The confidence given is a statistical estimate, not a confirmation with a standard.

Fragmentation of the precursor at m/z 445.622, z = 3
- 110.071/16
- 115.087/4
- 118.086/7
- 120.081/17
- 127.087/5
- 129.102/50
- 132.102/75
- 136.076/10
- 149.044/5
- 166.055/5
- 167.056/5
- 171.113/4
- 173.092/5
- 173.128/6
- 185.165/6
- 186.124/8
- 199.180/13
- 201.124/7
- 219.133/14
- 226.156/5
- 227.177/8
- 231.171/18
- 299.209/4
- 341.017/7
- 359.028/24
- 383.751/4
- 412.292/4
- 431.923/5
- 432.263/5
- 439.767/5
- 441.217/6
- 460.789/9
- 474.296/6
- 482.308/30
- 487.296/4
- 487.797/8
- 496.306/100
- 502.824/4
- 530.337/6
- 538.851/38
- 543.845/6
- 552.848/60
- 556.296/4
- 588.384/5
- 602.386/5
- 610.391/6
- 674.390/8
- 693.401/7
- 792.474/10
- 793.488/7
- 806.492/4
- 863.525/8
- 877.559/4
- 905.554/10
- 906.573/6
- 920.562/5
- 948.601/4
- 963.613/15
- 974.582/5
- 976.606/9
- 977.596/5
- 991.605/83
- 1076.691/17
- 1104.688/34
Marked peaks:
132.102  y1+
171.113  int. AV
231.171  y2+
299.209  b3+
383.751  b7++
412.292  b4+
460.789  b9++
487.296  b10-H2O++
487.797  b10-NH3++
496.306  b10++
543.845  b11-H2O++
552.848  b11++
602.386  b12++
905.554  y9-H2O+
920.562  b9+
963.613  a10+
974.582  b10-NH3+
991.605  b10+
1076.691  a11+
1104.688  b11+
Possible sequences: {"KAVLRTPPGALVL": 0.99}
PTMs: none; Chemical formula: C62H111N17O15; Backbone bonds with an ion: 7 of 12; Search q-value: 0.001; Protein: Serine dehydratase-like (SDSL, Q96GA7); Position in protein: 159-171; Neutral mass: 1333.844 Da; Residues the ladder does not order: K1-V3, R5-P7, P8-G9

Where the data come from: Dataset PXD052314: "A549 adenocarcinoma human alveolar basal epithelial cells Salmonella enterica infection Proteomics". Species in the dataset: Escherichia coli and Homo sapiens. Conditions of this sample: strain: A549; material: cells. Digestion: none; peptides measured without protease treatment. Fragmentation by HCD; spectra measured on Orbitrap Exploris 480.